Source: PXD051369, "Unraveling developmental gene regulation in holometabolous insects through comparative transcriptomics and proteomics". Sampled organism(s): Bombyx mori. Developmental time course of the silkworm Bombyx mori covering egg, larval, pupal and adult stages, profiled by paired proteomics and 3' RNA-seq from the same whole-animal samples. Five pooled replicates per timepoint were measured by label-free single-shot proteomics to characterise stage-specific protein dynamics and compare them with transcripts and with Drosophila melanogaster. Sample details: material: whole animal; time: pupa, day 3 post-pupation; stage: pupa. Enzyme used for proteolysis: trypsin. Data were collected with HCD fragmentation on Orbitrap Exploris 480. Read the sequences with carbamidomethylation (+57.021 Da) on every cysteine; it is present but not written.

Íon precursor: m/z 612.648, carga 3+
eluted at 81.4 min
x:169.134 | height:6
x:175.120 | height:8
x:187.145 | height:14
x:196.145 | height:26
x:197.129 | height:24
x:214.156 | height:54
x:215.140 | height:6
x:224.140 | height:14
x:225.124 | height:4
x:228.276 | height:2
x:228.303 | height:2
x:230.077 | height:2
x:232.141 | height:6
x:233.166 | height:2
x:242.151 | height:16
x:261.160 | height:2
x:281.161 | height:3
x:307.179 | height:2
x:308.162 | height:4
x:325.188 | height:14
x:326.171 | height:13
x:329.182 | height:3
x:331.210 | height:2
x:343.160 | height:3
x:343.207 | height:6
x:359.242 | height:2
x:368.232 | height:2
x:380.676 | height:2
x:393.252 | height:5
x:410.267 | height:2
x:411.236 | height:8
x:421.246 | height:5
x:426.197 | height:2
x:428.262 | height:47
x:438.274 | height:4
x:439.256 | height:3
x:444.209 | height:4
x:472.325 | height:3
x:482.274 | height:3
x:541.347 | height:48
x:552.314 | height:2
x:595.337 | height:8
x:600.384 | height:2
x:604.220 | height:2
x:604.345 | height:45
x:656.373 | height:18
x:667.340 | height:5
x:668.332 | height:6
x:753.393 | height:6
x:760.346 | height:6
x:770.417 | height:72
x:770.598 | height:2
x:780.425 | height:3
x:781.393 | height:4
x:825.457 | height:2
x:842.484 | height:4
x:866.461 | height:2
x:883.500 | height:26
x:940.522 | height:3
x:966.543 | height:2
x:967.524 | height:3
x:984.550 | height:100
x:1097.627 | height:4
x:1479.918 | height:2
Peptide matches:
1) (+26)-RGEIMM(ox)YANQQLLAR (confidence 25%)
2) (+26)-RGEIM(ox)MYANQQLLAR (confidence 10%)
The doubt is over which residue is modified.
Neutral mass: 1834.922 Da
Peaks accounted for, assuming the first: 175.120 (y1+); 359.242 (y3+); 380.676 (b6++); 472.325 (y4+); 482.274 (b4+); 600.384 (y5+); 760.346 (b6+); 825.457 (y7-NH3+); 842.484 (y7+)